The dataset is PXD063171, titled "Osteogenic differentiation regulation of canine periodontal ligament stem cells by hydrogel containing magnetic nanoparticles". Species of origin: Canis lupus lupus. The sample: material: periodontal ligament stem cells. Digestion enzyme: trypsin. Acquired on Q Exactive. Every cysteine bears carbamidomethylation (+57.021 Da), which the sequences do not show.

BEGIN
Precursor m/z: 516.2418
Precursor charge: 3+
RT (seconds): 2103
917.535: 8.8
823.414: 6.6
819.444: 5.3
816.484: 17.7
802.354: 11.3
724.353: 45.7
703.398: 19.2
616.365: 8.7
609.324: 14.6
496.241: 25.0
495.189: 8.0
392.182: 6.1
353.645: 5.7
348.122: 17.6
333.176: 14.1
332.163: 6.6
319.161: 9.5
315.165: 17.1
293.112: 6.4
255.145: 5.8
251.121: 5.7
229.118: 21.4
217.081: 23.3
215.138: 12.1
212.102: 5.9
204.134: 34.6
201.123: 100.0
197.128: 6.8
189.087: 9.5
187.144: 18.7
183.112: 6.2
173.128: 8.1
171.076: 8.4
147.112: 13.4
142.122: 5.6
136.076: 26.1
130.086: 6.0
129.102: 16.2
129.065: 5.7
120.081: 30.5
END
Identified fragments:
y(1) +K	147.112
y(2) +G	204.134
y(3) +E	333.176
y(4) +Y	496.241
y(5) +L	609.324
y(6) +D	724.353
y(7) +V	823.414
b(2) +TD	217.081
b(3) +M	348.122
b(4) +F	495.189
y(1)-H2O	129.102
y(1)-NH3	130.086
y(3)-H2O	315.165
a(2)	189.087
internal TV-CO	173.128
internal TV-H2O	183.112
internal TV	201.123
internal DL	229.118
internal YE	293.112
internal DLY	392.182
imm. F	120.081
imm. Y	136.076
Suggested sequence: TDMFQTVDLYEGK
P(correct): 0.99
Molecular formula: C68H103N15O24S
Calculated monoisotopic mass: 1545.7021 Da
Mass error: +0.9 ppm
Share of listed intensity explained: 73%
Backbone bonds with an ion: 10 of 12
Measured neutral mass: 1545.704 Da
Stretches of unproven order: T1-D2, Q5-T6
Likely also present: LTLSALLDGK, 2+, precursor 515.81. Ions: b(2) 215.138, y(3) 319.161, y(6) 616.365, y(7) 703.398, y(8) 816.484